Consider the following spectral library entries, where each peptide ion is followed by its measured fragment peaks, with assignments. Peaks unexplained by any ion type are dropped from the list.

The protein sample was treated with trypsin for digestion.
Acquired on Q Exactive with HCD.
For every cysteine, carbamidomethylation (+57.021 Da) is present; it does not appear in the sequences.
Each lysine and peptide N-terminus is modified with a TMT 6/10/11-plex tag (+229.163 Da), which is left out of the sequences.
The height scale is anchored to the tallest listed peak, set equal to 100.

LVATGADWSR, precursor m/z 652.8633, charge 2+
112.0874	9	immonium R-NH3
158.0930	13	y1-NH3
159.0921	27	immonium W
175.1195	48	y1
230.1707	100	whole tag
245.1254	6	y2-NH3
315.2603	16	a1
343.2553	26	b1
442.3236	15	b2
448.2328	39	y3
513.3624	9	b3
643.8610	5	p-H2O^2
792.3632	5	y7
857.4956	23	b7
863.4026	9	y8
962.4719	8	y9
Confidence in the match: 99%

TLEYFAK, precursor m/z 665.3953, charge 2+
120.0812	4	immonium F
136.0761	3	immonium Y
215.1396	2	int LE-CO
230.1705	100	whole tag
243.1342	3	int LE
293.1141	1	int EY
303.2234	16	a1
331.2184	44	b1
376.2763	35	y1
406.1983	2	int LEY
416.3080	8	a2
426.2924	5	b2-H2O
444.3029	23	b2
447.3139	31	y2
545.3505	10	a3
573.3461	51	b3
594.3824	26	y3
656.3906	9	p-H2O^2
708.4142	7	a4
736.4097	25	b4
757.4467	29	y4
855.4842	7	a5
868.4775	3	y5-H2O
883.4785	20	b5
886.4887	18	y5
954.5151	10	b6
999.5724	17	y6
Confidence in the match: 99%